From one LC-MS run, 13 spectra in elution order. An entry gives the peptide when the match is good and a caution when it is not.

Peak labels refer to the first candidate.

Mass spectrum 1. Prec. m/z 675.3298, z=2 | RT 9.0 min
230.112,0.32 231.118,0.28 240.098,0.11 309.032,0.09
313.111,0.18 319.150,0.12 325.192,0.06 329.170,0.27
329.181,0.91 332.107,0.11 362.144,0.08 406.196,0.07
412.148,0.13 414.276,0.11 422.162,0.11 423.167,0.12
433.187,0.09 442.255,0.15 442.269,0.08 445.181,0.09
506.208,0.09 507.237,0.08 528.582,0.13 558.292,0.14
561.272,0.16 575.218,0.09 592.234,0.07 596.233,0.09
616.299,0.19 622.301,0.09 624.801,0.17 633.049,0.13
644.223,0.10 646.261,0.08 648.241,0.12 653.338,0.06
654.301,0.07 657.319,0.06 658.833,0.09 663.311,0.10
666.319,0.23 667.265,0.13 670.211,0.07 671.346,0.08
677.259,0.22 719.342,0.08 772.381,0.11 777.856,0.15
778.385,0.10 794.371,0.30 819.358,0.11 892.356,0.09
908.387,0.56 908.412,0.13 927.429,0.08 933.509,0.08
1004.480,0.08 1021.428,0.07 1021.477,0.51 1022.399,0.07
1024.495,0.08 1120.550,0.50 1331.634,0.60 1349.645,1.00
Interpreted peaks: nothing assigned
Hits: none found

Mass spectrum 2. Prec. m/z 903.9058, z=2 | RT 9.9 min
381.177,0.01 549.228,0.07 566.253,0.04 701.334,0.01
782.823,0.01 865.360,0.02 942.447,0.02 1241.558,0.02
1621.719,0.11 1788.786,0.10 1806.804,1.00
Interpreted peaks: 865.360 [b7], 942.447 [y9], 1621.719 [y14], 1806.804 [p]
Hits:
1. QGEDKC[Carbamidomethyl]FEGSTHNGIK - 0.60

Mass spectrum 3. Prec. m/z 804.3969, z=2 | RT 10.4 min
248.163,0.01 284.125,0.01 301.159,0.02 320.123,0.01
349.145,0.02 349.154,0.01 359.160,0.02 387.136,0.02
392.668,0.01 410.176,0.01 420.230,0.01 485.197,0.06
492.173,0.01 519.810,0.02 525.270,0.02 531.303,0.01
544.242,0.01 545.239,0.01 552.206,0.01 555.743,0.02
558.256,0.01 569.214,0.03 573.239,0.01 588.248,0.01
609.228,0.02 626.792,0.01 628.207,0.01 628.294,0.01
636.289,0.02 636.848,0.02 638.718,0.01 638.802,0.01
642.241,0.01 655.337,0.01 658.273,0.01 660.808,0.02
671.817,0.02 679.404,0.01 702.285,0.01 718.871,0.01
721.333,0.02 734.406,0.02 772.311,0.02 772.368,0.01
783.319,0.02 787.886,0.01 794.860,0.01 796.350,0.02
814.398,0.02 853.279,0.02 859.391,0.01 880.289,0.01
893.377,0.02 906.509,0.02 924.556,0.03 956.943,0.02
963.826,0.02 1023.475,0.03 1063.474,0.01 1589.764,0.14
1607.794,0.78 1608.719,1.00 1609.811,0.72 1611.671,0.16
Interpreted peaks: 525.270 [b5-H2O], 734.406 [y7], 1607.794 [p]
Hits:
1. EAVKDMAESVSDKAK - 0.60

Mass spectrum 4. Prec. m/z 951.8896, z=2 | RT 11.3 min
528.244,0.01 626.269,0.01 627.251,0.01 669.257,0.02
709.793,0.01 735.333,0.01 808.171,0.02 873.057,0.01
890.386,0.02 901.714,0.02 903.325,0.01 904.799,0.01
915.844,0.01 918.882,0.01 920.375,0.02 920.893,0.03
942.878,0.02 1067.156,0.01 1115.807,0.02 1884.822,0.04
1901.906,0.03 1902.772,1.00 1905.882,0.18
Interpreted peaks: nothing assigned
Hits: unassigned

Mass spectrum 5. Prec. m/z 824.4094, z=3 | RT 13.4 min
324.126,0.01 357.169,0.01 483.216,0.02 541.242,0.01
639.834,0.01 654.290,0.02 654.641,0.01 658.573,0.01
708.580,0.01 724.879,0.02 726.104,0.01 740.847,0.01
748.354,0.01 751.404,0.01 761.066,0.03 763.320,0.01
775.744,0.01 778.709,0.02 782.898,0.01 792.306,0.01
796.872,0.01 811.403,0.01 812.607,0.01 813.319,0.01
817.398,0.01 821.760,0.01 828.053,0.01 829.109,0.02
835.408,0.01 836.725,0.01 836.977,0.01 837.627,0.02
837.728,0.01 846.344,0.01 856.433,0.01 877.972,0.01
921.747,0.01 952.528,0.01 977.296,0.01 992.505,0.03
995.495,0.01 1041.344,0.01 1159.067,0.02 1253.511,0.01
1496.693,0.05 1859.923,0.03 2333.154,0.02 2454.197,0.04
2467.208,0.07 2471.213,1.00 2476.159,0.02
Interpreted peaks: nothing assigned
Hits: none found

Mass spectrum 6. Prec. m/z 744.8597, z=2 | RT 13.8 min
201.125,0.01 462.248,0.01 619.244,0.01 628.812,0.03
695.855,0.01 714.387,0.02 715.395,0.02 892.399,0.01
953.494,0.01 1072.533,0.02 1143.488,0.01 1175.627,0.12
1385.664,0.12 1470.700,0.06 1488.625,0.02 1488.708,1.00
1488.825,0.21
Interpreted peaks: nothing assigned
Hits: not identified

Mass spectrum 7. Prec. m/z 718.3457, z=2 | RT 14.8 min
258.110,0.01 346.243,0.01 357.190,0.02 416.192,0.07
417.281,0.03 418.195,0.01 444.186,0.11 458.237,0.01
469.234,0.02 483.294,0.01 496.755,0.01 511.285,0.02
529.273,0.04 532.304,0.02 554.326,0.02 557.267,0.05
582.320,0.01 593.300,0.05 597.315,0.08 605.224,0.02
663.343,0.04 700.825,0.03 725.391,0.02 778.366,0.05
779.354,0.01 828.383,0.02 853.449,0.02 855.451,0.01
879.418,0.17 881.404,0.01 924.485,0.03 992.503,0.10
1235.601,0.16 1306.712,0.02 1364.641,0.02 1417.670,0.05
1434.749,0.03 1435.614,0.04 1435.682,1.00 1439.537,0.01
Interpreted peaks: nothing assigned
Hits: unassigned

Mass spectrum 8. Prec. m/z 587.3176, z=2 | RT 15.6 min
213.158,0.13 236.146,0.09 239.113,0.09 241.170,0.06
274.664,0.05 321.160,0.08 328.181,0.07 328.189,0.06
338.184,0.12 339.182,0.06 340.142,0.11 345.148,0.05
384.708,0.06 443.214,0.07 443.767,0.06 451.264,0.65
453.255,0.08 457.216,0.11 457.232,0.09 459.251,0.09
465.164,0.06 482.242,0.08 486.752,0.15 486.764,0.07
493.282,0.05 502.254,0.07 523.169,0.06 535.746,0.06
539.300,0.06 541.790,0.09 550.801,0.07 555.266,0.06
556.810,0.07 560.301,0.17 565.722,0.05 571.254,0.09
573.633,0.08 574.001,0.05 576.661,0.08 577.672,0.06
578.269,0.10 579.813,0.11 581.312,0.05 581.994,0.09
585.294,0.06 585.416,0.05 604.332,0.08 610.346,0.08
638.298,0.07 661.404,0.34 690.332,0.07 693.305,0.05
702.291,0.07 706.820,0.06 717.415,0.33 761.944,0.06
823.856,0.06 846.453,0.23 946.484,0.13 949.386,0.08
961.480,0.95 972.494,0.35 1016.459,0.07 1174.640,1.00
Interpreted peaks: 213.158 [b2], 328.189 [b3], 457.232 [b4], 604.332 [y5], 717.415 [y6], 846.453 [y7], 961.480 [y8]
Hits:
1. LVDELESQLK - 0.60

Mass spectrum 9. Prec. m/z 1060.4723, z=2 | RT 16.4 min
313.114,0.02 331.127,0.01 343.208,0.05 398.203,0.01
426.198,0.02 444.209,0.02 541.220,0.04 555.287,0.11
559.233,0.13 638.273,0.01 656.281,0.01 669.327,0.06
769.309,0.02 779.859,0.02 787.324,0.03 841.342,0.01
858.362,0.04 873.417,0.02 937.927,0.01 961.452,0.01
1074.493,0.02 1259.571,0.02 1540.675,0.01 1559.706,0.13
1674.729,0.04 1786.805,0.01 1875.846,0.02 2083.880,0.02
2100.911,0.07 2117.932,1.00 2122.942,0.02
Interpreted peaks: nothing assigned
Hits: no reliable match
Several fragments fit a peptide of similar m/z: ENSLDPMAGQNSGFNPDPAR (2+), giving 331.127 [b3], 343.208 [y3], 444.209 [b4], 555.287 [y5], 559.233 [b5], 669.327 [y6], 787.324 [b7], 858.362 [b8], 873.417 [y8], 1074.493 [y10], 1259.571 [y12]

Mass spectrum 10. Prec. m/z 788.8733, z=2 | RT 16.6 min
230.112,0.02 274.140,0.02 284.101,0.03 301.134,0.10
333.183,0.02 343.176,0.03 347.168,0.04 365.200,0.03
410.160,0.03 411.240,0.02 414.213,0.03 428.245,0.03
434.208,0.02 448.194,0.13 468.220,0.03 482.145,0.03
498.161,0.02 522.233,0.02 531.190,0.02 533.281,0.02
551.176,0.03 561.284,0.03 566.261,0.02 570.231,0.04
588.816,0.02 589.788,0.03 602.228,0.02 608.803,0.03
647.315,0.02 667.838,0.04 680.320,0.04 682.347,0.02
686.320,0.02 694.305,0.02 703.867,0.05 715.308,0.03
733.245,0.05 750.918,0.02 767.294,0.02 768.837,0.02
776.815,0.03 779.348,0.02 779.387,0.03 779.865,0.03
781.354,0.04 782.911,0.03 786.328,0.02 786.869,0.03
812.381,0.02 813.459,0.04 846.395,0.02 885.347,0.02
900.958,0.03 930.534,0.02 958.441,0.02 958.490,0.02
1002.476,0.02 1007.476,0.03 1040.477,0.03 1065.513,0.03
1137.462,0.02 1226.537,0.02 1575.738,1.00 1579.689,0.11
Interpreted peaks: 301.134 [b2], 428.245 [y4], 448.194 [b3], 561.284 [b4], 779.865 [p-H2O²⁺]
Hits:
1. YHFINPDFDPSPK - 0.25

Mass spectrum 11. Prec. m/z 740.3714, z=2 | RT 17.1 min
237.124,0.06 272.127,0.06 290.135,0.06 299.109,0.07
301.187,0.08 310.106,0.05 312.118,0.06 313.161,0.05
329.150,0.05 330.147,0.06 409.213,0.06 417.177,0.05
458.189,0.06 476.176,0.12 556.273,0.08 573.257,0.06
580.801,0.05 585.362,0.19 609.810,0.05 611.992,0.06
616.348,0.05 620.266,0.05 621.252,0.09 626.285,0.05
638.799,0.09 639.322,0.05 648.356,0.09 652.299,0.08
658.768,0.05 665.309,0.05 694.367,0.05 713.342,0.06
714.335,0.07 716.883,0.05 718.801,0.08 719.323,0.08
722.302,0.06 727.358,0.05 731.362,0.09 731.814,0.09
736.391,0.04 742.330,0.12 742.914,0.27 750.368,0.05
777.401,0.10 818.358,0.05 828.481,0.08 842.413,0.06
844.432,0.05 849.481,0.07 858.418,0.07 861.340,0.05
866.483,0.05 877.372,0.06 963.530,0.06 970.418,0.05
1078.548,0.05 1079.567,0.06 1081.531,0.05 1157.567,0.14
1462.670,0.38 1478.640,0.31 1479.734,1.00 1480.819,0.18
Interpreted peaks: nothing assigned
Hits: none found

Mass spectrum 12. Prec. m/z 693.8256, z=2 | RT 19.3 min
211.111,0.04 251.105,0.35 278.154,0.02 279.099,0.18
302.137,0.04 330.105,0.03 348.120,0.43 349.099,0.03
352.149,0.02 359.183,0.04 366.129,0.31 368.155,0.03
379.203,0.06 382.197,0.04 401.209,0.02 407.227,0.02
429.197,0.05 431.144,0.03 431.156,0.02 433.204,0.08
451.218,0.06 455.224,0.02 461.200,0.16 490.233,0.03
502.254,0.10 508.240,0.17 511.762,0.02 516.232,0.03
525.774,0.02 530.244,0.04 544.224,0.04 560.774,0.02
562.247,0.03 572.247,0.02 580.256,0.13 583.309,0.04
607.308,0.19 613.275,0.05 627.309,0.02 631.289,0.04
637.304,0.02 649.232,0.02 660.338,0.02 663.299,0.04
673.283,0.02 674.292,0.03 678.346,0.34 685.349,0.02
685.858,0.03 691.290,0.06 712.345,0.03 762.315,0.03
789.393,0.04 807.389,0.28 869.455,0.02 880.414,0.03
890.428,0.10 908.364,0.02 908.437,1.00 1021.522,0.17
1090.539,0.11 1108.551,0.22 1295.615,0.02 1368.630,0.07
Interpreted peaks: nothing assigned
Hits: unidentified

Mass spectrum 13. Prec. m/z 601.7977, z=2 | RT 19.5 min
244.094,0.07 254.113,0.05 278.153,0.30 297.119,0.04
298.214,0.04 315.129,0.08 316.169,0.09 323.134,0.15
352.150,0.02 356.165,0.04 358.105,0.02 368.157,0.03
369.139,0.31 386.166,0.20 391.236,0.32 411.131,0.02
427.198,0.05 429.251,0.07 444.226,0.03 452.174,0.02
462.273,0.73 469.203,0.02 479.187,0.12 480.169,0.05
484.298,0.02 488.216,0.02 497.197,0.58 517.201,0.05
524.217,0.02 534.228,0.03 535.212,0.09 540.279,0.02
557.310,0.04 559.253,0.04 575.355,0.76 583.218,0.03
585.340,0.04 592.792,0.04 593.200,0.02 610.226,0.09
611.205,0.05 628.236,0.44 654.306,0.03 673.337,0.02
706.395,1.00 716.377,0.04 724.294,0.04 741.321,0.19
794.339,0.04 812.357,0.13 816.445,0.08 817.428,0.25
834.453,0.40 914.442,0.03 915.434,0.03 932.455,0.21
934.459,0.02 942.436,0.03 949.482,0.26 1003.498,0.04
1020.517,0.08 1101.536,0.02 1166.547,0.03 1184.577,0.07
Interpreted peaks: nothing assigned
Hits: no peptide assigned

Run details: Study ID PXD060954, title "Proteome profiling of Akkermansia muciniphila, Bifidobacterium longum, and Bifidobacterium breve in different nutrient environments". Sample from Akkermansia muciniphila ATCC BAA-835. Conditions of this sample: strain: ATCC BAA-835; treatment: monoculture; medium: BHI base medium; material: cell pellet; time: 24 h. The protease here was trypsin. Instrument used: timsTOF Pro.